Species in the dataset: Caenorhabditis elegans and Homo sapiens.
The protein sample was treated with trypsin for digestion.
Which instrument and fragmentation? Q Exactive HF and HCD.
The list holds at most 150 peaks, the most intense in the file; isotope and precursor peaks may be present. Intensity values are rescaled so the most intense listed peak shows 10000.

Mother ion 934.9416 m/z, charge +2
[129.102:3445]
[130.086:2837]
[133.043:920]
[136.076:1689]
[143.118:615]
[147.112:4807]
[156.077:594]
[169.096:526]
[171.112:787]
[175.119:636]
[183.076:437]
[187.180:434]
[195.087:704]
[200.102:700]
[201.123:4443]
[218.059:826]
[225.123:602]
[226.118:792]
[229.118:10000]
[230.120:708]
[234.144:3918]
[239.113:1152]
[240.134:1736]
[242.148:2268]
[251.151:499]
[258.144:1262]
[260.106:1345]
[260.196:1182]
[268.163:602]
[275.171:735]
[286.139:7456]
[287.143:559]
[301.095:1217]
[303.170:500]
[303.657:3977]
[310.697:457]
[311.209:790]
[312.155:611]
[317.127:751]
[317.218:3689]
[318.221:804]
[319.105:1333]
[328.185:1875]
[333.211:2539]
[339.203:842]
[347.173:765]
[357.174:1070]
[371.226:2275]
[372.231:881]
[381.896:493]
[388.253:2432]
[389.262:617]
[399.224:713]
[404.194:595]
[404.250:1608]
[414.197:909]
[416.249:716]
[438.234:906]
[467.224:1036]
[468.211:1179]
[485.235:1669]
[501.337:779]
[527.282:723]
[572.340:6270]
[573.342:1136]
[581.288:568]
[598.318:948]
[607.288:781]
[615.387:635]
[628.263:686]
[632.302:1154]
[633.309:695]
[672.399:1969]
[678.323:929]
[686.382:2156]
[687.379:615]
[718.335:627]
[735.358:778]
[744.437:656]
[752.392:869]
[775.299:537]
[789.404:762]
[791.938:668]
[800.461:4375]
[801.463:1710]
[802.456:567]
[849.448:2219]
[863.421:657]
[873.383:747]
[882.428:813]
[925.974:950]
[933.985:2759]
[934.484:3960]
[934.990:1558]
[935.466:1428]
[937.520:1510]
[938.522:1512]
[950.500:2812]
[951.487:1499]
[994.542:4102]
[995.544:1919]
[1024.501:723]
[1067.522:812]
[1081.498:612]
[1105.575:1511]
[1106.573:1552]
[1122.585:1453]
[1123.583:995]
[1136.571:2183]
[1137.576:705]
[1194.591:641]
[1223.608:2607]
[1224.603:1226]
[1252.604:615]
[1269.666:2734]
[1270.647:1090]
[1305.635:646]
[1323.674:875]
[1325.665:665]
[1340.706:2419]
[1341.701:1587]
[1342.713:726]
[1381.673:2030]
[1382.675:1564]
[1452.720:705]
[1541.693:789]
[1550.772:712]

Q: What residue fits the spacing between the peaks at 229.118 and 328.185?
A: It works out to 99.067, which fits valine (V) (residue mass 99.068).

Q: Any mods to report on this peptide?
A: Yes, list carbamidomethylation on C4.

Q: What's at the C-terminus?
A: Residue: lysine (K).

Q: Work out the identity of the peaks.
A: [(129.102, "y1-18"), (130.086, "y1-17"), (133.043, "imm(C(cam))"), (136.076, "imm(Y)"), (147.112, "y1"), (201.123, "a2"), (229.118, "b2"), (230.120, "b2 13C"), (234.144, "y2"), (240.134, "internal PAA"), (242.148, "internal AAV"), (258.144, "internal AVS"), (301.095, "internal C(cam)GT-18"), (317.127, "internal VC(cam)G"), (319.105, "internal C(cam)GT"), (328.185, "b3"), (333.211, "y3"), (339.203, "internal PAAV"), (404.250, "y4"), (572.340, "y6"), (573.342, "y6 13C"), (686.382, "y7"), (687.379, "y7 13C"), (849.448, "y8"), (950.500, "y9"), (1136.571, "y10"), (1137.576, "y10 13C"), (1223.608, "y11"), (1224.603, "y11 13C"), (1381.673, "y13"), (1382.675, "y13 13C"), (1541.693, "y14")]

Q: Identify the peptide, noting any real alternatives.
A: VEVC(cam)GTSWTYNPAAVSK (99%)
Probably co-isolated: IGDLQAFQGHGAGNLAGLK, charge 2, m/z 933.99; its peaks: b2 171.112, y2 260.196, b3 286.139, y3 317.218, y4 388.253, b4 399.224, y5 501.337, b5 527.282, b6 598.318, y7 672.399, y9 800.461, y10 937.520, y11 994.542, b10 1067.522, b13 1252.604, y13 1269.666, y14 1340.706, b16 1550.772